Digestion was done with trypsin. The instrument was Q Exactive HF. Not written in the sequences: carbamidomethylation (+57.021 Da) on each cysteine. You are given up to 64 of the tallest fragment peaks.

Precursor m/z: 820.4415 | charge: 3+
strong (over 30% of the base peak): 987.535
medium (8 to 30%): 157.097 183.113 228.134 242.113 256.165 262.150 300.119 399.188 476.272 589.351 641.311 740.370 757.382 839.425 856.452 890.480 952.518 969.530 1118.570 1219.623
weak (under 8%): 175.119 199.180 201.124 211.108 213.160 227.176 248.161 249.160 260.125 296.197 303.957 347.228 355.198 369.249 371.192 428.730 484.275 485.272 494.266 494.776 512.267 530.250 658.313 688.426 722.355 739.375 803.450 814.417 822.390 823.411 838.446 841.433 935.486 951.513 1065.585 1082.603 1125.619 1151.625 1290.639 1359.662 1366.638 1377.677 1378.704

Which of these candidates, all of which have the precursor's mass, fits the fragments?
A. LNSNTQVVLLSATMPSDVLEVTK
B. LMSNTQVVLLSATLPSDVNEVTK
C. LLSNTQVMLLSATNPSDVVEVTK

Option: A; peptide: LNSNTQVVLLSATMPSDVLEVTK. Ion types: b and y; matched: 20 for A, 3 for B and 4 for C.

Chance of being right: 99%
What each peak is: 248.161 is y2; 347.228 is y3; 476.272 is y4; 589.351 is y5; 688.426 is y6; 803.450 is y7; 890.480 is y8; 987.535 is y9; 494.266 is y9 2+; 1118.570 is y10; 1219.623 is y11; 1290.639 is y12; 1377.677 is y13; 228.134 is b2; 530.250 is b5; 658.313 is b6; 757.382 is b7; 856.452 is b8; 969.530 is b9; 1082.603 is b10; 485.272 is y9-H2O 2+; 1359.662 is y13-H2O; 211.108 is b2-NH3; 739.375 is b7-H2O; 740.370 is b7-NH3; 838.446 is b8-H2O; 839.425 is b8-NH3; 951.513 is b9-H2O; 952.518 is b9-NH3; 1065.585 is b10-NH3; 1151.625 is b11-H2O; 183.113 is internal-LS-H2O; 199.180 is internal-LL-CO; 201.124 is internal-LS; 213.160 is internal-VL; 227.176 is internal-LL; 242.113 is internal-SAT-H2O; 260.125 is internal-SAT; 300.119 is internal-PSD; 399.188 is internal-PSDV; 512.267 is internal-PSDVL; 641.311 is internal-PSDVLE